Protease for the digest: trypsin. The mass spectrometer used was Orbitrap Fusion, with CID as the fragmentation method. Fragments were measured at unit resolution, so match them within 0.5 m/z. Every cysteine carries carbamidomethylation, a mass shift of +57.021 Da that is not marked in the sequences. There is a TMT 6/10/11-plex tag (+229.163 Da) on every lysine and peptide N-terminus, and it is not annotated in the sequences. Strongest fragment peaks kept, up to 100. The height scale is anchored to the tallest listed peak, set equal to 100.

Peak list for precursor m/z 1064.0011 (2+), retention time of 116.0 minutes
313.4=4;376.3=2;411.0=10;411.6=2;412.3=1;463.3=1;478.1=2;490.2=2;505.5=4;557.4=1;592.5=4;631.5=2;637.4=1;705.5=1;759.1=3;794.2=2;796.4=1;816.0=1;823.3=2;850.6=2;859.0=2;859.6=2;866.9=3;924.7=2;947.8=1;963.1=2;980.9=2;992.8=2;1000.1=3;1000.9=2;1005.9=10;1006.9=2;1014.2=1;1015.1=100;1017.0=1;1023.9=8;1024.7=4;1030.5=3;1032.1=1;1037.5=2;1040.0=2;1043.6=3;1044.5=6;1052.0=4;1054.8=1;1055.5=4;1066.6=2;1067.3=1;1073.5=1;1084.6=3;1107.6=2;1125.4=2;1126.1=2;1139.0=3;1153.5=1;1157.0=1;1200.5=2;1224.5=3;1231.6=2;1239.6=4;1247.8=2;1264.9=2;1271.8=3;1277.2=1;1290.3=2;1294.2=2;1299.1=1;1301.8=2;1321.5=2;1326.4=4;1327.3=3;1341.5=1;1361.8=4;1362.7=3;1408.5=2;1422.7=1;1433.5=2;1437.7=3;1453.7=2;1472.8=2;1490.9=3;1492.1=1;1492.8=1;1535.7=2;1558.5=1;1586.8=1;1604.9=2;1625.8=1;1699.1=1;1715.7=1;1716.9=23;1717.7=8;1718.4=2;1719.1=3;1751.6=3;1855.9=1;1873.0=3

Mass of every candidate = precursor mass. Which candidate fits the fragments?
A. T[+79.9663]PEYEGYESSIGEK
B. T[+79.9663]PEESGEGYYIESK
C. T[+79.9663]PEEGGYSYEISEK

C, namely T[+79.9663]PEEGGYSYEISEK. Matched b and y fragment ions: 10 for A, 13 for B and 17 for C.

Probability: 0.99
Identified fragments: 1015.1 p-98^2 | 1716.9 y13 | 411.0 b1 | 1717.7 y13+i | 1361.8 y10 | 592.5 y3 | 505.5 y2 | 1362.7 y10+i | 1084.6 y7 | 1490.9 y11 | 1043.6 b7 | 1437.7 b11-98 | 859.0 y13^2 | 1472.8 y11-18 | 376.3 y1